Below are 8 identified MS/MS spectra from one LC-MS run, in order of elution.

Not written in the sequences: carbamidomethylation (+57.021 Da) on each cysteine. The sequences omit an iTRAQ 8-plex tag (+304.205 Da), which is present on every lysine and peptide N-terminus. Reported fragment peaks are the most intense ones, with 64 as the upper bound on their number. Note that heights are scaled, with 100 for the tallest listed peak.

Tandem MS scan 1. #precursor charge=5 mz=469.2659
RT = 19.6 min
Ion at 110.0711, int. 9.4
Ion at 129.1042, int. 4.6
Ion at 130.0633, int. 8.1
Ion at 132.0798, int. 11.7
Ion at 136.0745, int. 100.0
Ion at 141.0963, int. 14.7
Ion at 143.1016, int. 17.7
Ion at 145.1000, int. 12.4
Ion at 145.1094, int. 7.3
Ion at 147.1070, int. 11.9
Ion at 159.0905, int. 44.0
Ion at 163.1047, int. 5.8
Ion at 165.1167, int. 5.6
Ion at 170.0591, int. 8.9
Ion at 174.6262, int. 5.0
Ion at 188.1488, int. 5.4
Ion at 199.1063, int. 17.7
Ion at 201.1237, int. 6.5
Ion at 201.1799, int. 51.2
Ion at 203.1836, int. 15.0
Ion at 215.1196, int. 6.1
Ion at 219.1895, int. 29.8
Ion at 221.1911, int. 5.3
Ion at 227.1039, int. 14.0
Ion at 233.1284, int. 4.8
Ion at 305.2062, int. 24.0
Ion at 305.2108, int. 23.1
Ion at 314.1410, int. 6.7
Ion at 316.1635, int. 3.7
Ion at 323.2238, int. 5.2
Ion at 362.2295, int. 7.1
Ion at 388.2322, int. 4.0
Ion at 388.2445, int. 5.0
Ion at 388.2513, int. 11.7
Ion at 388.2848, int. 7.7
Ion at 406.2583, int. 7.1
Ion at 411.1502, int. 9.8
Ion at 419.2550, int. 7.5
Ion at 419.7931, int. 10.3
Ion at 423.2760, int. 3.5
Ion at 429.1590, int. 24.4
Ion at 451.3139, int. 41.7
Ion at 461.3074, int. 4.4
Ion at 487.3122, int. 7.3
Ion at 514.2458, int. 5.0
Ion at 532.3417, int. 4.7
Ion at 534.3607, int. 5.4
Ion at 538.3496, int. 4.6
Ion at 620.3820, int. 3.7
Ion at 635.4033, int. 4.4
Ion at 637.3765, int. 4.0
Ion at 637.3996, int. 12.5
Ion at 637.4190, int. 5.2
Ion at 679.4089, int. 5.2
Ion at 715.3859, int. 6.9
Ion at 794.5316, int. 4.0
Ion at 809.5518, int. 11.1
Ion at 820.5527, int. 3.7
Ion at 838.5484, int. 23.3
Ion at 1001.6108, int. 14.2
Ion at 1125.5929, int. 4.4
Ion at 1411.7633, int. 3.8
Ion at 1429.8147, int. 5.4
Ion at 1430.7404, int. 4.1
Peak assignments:
| m/z | ion |
|---|---|
| 451.3139 | y1 |
| 637.3996 | y2 |
| 406.2583 | b1 |
| 838.5484 | b2 |
| 1001.6108 | b3 |
| 715.3859 | b7 2+ |
| 820.5527 | b2-H2O |
| 1411.7633 | b7-H2O |
| 429.1590 | PESD internal |
| 136.0745 | imm Y |
| 159.0905 | imm W |
| 305.2108 | cleaved tag |
Peptide matches: {"TKYPESDIYWK": "99%"}
Calculated mass: 2341.3086 Da
Backbone bonds with an ion: 6 of 10
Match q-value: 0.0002

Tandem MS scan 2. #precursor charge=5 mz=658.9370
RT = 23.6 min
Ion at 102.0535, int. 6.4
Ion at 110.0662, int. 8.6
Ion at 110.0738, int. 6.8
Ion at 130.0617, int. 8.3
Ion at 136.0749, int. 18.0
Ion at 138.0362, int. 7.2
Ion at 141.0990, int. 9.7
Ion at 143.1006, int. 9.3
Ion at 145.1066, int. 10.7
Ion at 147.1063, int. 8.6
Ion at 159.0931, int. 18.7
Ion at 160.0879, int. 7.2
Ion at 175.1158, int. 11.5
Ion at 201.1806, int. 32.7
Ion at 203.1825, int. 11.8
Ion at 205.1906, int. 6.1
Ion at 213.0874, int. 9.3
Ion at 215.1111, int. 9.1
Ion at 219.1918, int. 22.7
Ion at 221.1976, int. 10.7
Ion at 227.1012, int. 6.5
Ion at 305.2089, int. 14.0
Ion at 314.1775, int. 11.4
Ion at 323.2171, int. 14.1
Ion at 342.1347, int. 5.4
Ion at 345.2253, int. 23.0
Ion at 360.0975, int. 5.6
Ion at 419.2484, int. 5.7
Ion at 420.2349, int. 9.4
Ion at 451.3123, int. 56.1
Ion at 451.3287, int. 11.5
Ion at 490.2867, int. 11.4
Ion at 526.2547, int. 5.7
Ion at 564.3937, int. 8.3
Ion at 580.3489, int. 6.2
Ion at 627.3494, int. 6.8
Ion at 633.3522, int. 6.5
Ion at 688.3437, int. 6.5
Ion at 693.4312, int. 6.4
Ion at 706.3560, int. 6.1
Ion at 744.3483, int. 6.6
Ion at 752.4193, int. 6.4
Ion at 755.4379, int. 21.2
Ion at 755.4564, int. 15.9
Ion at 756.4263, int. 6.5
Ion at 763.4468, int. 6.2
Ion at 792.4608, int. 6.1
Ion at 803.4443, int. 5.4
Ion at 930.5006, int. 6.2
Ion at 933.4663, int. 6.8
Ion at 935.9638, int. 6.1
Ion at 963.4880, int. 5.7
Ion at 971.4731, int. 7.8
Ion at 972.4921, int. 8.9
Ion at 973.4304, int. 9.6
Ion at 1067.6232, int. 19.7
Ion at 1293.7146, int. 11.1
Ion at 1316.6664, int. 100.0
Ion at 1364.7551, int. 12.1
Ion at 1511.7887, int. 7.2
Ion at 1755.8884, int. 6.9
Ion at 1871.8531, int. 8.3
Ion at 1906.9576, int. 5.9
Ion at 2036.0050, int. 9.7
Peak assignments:
| m/z | ion |
|---|---|
| 451.3123 | y1 |
| 564.3937 | y2 |
| 693.4312 | y3 |
| 1067.6232 | b4 |
| 1293.7146 | b6 |
| 1364.7551 | b7 |
| 1511.7887 | b8 |
| 1755.8884 | b10 |
| 935.9638 | b11 2+ |
| 102.0535 | imm E |
| 305.2089 | cleaved tag |
Peptide matches: {"KSENPEAM(+15.99)DEDVVDDEVAEIK": "90%"}
Calculated mass: 3289.6640 Da
Backbone bonds with an ion: 9 of 20
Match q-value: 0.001

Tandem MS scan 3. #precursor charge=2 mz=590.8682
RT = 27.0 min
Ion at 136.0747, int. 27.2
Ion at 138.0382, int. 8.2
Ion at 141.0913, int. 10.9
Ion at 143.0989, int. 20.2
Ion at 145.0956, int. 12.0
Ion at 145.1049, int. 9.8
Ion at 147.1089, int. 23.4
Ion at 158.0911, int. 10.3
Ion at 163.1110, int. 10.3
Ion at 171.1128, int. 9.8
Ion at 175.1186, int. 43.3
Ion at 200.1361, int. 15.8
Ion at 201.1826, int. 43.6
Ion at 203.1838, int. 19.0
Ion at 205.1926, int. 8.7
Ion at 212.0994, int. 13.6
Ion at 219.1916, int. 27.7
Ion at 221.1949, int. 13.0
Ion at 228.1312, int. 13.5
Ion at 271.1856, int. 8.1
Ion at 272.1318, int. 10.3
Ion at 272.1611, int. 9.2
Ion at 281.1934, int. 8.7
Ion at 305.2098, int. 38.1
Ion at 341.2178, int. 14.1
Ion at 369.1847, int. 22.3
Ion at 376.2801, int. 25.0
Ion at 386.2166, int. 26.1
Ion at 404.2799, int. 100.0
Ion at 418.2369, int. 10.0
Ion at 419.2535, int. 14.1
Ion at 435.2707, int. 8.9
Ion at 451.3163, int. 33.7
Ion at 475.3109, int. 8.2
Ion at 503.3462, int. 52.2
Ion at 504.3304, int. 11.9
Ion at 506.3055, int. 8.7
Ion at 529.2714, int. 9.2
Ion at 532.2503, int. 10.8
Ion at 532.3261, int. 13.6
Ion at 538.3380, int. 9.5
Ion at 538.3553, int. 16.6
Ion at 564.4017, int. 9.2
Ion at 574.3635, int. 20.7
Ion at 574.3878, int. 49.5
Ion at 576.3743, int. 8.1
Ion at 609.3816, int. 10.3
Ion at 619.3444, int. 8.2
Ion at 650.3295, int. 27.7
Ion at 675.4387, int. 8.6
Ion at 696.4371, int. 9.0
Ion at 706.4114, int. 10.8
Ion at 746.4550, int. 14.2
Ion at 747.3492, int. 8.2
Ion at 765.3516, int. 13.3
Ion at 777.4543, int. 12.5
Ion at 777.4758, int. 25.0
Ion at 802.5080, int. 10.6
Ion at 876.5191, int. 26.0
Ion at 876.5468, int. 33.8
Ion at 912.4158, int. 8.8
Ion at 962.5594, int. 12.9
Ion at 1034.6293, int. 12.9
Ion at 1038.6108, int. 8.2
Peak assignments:
| m/z | ion |
|---|---|
| 175.1186 | y1 |
| 435.2707 | y3 |
| 506.3055 | y4 |
| 706.4114 | y6 |
| 777.4543 | y7 |
| 404.2799 | b1 |
| 475.3109 | b2 |
| 576.3743 | b3 |
| 675.4387 | b4 |
| 158.0911 | y1-NH3 |
| 418.2369 | y3-NH3 |
| 376.2801 | a1 |
| 272.1611 | ATV internal |
| 305.2098 | cleaved tag |
Peptide matches: {"VATVAFLR": "99%"}
Calculated mass: 1179.7282 Da
Backbone bonds with an ion: 6 of 7
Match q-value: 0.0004

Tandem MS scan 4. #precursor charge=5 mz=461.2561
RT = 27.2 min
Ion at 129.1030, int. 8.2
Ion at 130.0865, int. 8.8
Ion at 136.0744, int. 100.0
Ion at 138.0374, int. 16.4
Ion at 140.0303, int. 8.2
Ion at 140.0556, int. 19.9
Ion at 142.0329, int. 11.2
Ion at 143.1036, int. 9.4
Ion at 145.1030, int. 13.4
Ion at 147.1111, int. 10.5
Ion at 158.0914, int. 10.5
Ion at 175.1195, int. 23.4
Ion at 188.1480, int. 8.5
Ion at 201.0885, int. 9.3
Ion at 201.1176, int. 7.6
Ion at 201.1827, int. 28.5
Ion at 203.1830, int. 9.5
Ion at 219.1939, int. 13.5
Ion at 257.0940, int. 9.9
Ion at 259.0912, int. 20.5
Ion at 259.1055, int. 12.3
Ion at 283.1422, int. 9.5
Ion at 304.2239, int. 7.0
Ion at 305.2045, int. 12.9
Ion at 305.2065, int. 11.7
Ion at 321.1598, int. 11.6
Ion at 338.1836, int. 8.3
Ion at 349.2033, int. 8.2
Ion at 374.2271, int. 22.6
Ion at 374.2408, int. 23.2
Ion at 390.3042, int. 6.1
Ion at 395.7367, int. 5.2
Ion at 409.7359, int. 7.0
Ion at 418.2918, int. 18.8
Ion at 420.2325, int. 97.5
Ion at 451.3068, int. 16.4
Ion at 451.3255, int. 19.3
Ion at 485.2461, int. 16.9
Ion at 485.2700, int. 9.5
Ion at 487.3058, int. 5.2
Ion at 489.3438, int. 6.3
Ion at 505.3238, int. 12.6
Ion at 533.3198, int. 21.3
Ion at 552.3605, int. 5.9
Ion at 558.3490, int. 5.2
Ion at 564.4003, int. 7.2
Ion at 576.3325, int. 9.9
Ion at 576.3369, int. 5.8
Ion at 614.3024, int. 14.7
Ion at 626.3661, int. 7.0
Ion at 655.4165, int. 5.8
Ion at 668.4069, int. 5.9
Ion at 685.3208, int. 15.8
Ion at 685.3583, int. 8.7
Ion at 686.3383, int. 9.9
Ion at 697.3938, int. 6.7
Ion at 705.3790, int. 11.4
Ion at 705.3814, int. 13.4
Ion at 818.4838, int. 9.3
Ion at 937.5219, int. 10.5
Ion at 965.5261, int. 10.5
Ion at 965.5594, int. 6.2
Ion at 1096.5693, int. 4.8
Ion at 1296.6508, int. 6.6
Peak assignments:
| m/z | ion |
|---|---|
| 564.4003 | y2 |
| 576.3369 | b2 |
| 705.3814 | b3 |
| 409.7359 | b4 2+ |
| 965.5261 | b5 |
| 1096.5693 | b6 |
| 1296.6508 | b8 |
Peptide matches: {"RDELFMAEVNTQLK": "90%"}
Calculated mass: 2301.2612 Da
Backbone bonds with an ion: 7 of 13
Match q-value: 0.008

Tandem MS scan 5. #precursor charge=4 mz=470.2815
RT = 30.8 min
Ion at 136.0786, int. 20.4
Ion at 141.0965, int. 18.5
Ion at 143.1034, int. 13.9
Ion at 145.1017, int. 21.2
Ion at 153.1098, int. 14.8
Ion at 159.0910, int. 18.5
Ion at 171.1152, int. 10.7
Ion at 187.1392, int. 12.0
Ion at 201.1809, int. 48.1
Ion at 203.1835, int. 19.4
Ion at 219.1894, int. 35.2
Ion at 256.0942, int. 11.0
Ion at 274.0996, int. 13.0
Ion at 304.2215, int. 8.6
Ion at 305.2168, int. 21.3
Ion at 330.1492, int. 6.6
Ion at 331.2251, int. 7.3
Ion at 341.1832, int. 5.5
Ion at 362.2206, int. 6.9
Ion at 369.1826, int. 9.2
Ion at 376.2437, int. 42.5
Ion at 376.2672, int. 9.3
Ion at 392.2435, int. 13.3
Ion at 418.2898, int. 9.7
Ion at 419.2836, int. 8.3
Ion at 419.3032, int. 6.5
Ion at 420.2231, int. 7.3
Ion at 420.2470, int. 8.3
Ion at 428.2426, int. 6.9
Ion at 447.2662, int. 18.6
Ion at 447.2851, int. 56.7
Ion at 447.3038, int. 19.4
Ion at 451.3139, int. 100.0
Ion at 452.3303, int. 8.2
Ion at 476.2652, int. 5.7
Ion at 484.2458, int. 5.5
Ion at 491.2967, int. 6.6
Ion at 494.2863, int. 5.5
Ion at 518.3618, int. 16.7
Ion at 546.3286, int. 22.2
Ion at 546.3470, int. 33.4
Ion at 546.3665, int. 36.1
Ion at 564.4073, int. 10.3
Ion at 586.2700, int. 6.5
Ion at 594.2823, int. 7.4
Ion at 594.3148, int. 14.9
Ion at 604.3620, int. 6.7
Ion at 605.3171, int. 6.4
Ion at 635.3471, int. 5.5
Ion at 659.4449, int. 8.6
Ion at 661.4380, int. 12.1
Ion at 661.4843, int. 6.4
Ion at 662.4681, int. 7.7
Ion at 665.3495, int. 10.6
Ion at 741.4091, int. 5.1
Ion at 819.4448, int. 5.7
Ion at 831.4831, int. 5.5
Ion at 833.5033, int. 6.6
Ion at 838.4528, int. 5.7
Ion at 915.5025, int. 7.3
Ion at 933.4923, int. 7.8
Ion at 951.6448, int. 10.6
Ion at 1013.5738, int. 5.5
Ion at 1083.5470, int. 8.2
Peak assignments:
| m/z | ion |
|---|---|
| 451.3139 | y1 |
| 564.4073 | y2 |
| 331.2251 | y3 2+ |
| 833.5033 | y5 |
| 376.2437 | b1 |
| 447.2851 | b2 |
| 546.3470 | b3 |
| 659.4449 | b4 |
| 831.4831 | b6 |
| 419.2836 | a2 |
| 518.3618 | a3 |
| 274.0996 | GDT internal |
Peptide matches: {"AAVIGDTIGDPLK": "99%"}
Calculated mass: 1877.1083 Da
Backbone bonds with an ion: 9 of 12
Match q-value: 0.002

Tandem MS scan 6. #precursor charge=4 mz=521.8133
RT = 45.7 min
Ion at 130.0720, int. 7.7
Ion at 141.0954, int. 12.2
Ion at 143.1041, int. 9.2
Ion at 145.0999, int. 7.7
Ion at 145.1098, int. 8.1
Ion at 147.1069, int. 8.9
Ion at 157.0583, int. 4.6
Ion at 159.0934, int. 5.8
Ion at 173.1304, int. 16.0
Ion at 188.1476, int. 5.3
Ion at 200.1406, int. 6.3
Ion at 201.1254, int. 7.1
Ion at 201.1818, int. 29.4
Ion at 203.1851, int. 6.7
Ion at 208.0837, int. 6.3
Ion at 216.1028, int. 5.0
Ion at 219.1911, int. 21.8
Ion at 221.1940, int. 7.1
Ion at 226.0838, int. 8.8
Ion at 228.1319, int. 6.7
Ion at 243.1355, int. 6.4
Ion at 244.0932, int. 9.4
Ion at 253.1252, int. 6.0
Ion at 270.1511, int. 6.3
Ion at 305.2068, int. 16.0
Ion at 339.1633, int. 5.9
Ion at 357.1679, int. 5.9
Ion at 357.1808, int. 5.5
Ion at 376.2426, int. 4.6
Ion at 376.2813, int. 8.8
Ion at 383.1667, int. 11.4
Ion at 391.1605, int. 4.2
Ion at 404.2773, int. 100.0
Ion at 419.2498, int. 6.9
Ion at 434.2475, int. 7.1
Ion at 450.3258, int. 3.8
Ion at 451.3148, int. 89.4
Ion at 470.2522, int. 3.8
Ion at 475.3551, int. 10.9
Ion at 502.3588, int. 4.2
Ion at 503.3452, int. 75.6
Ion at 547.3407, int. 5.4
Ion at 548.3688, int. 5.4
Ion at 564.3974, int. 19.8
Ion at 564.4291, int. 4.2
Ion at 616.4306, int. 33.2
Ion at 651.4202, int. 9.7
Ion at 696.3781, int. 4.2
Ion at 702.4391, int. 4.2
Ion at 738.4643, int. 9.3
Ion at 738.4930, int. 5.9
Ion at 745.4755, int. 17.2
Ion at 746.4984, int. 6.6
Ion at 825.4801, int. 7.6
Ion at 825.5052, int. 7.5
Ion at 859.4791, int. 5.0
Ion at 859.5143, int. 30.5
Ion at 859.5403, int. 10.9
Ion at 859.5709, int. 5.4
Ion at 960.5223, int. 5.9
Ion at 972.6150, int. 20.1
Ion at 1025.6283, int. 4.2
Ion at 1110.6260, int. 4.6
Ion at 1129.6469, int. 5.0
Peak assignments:
| m/z | ion |
|---|---|
| 451.3148 | y1 |
| 564.3974 | y2 |
| 738.4643 | y4 |
| 825.5052 | y5 |
| 1025.6283 | y7 |
| 404.2773 | b1 |
| 503.3452 | b2 |
| 616.4306 | b3 |
| 745.4755 | b4 |
| 859.5143 | b5 |
| 972.6150 | b6 |
| 1129.6469 | b8-NH3 |
| 376.2813 | a1 |
| 475.3551 | a2 |
| 200.1406 | NL-CO internal |
| 228.1319 | NL internal |
| 244.0932 | EN internal |
Peptide matches: {"VVLENLSSLSSSLK": "99%"}
Calculated mass: 2083.2350 Da
Backbone bonds with an ion: 11 of 13
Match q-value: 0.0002

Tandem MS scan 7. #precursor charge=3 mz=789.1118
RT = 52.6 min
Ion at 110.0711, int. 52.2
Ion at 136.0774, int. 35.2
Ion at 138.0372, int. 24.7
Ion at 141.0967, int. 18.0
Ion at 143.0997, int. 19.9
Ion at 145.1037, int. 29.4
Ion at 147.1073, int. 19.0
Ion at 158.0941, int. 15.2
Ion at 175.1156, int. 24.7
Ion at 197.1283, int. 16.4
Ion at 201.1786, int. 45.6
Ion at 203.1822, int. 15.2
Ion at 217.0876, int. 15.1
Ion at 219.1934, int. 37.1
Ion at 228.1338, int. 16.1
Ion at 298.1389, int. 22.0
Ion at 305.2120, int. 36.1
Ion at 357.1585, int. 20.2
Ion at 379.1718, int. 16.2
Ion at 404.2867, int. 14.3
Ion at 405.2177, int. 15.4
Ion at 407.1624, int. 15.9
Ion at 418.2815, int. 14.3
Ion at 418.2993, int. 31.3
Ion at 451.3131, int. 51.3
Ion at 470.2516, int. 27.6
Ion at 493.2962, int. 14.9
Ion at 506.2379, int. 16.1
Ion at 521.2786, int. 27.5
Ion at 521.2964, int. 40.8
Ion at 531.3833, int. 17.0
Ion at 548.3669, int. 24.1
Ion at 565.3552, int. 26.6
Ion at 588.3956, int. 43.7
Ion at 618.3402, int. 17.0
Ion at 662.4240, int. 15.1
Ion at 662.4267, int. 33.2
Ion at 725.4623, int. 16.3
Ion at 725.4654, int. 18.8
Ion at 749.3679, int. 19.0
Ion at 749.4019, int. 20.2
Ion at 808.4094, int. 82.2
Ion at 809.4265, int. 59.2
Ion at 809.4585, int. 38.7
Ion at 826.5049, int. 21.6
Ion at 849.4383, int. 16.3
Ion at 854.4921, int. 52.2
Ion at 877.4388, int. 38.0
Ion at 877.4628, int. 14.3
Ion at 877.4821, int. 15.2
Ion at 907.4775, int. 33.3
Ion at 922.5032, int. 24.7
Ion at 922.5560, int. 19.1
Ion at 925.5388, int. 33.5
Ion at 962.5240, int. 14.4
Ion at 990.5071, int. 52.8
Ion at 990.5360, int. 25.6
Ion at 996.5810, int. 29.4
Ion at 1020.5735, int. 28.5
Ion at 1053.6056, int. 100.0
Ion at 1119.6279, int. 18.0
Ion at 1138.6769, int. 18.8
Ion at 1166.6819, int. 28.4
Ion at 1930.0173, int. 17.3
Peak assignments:
| m/z | ion |
|---|---|
| 175.1156 | y1 |
| 470.2516 | y4 |
| 809.4265 | y7 |
| 405.2177 | y7 2+ |
| 922.5032 | y8 |
| 521.2786 | b2 |
| 618.3402 | b3 |
| 749.3679 | b4 |
| 877.4388 | b5 |
| 990.5360 | b6 |
| 158.0941 | y1-NH3 |
| 493.2962 | a2 |
| 849.4383 | a5 |
| 962.5240 | a6 |
| 357.1585 | PMQ internal |
| 110.0711 | imm H |
| 305.2120 | cleaved tag |
Peptide matches: {"SEPMQLVQLIIPIESAHR": "99%"}
Calculated mass: 2364.3142 Da
Backbone bonds with an ion: 9 of 17
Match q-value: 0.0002

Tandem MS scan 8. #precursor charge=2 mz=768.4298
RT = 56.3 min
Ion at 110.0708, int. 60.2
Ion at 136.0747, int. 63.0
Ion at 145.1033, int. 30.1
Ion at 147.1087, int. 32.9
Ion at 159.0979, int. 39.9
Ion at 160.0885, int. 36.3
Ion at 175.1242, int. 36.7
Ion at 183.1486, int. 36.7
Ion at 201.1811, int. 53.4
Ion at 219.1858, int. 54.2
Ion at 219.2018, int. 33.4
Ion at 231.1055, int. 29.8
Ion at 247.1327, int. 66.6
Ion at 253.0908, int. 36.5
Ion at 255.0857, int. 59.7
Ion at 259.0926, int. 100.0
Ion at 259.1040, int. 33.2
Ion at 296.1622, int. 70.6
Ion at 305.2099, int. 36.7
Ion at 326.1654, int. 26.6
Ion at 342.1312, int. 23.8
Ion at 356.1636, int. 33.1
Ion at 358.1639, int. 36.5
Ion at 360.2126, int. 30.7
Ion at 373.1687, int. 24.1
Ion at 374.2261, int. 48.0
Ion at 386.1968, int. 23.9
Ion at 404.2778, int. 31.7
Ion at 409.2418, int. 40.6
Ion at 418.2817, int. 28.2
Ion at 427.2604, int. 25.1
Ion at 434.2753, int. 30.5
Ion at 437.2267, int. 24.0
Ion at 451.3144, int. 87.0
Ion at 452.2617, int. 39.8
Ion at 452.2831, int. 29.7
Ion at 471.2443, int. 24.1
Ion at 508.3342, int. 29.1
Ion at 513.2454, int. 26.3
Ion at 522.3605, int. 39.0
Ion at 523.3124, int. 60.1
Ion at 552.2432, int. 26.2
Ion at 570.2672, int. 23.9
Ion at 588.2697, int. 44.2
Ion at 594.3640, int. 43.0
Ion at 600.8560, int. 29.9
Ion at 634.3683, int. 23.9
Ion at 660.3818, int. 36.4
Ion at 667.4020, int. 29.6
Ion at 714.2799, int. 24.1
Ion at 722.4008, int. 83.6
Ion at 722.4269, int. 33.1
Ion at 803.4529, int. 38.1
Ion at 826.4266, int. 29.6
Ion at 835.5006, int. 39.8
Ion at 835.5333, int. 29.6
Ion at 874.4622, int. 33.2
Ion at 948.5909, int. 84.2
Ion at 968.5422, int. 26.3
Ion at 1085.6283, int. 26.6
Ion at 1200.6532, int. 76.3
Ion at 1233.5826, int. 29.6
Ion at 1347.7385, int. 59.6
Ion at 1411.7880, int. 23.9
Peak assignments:
| m/z | ion |
|---|---|
| 588.2697 | y5 |
| 452.2831 | b1 |
| 523.3124 | b2 |
| 594.3640 | b3 |
| 722.4269 | b4 |
| 835.5006 | b5 |
| 948.5909 | b6 |
| 1085.6283 | b7 |
| 1200.6532 | b8 |
| 1347.7385 | b9 |
| 570.2672 | y5-H2O |
| 513.2454 | LHDF internal |
| 110.0708 | imm H |
Peptide matches: {"FAAQLLHDFVA": "99%"}
Calculated mass: 1534.8451 Da
Backbone bonds with an ion: 9 of 10
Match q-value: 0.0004

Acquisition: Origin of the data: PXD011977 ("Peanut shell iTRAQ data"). In terms of species, the sample is from Arachis hypogaea. Conditions of this sample: run type: fraction series; material: shell; extract: high-pH reversed-phase peptide fraction; itraq channels: mixed treatment conditions. Proteolysis: trypsin. Mass spectrometer used: TripleTOF 5600.